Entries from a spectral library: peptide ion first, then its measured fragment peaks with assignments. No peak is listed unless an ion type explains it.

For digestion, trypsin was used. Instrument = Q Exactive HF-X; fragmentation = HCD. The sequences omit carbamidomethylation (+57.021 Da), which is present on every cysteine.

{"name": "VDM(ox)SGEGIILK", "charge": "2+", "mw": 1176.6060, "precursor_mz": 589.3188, "Mz": [129.104, 130.088, 147.115, 187.111, 215.106, 260.201, 362.142, 373.286, 450.271, 473.265, 482.269, 530.781, 543.394, 672.438, 729.463, 798.488, 816.494, 899.529, 963.527, 1014.559, 1078.559], "intensity": [59, 36, 89, 34, 42, 76, 19, 38, 15, 13, 22, 12, 32, 13, 56, 15, 100, 16, 24, 15, 33], "ion": ["y1-H2O", "y1-NH3", "y1", "a2", "b2", "y2", "b3", "y3", "y9-CH4SO^2+", "y9-H2O^2+", "y9^2+", "y10-H2O^2+", "y5", "y6", "y7", "y8-H2O", "y8", "y9-CH4SO", "y9", "y10-CH4SO", "y10"]}
Conf.: almost certain